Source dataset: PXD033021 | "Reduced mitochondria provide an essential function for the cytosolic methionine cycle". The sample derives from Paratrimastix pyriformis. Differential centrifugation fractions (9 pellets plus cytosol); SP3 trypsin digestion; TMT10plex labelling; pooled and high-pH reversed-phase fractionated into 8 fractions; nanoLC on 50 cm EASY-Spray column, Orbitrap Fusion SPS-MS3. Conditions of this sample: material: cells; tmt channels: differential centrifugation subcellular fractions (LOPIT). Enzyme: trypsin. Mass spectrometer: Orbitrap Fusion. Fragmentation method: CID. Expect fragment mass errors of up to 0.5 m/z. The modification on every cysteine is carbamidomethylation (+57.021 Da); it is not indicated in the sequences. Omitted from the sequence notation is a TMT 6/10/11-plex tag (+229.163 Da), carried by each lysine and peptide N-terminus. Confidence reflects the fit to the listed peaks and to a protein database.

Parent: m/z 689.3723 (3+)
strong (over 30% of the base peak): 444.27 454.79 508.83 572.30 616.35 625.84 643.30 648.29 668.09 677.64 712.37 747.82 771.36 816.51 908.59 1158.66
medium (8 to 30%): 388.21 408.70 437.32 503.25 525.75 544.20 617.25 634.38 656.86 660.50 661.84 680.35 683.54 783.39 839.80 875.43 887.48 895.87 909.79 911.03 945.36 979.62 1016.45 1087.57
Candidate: AAMLAEAEAAHQAALAAAR
Confidence in the match: secure, 99%
Modifications: only the fixed ones
Precursor mass error: +0.4 ppm
Share of listed intensity explained: 70%
Cleavages seen: 13 of 18
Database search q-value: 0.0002
Neutral mass: 2065.095 Da
Annotated peaks: 388.21 -> y4 | 454.79 -> y9++ | 503.25 -> b3 | 525.75 -> y11++ | 544.20 -> b9++ | 572.30 -> y6 | 616.35 -> b4 | 617.25 -> b4 isotope | 625.84 -> y13++ | 643.30 -> y7 | 648.29 -> b11++ | 683.54 -> p-H2O+++ | 712.37 -> b12++ | 747.82 -> b13++ | 771.36 -> y8 | 783.39 -> b14++ | 816.51 -> b6 | 875.43 -> b16++ | 887.48 -> b7 | 908.59 -> y9 | 979.62 -> y10 | 1016.45 -> b8 | 1087.57 -> b9 | 1158.66 -> b10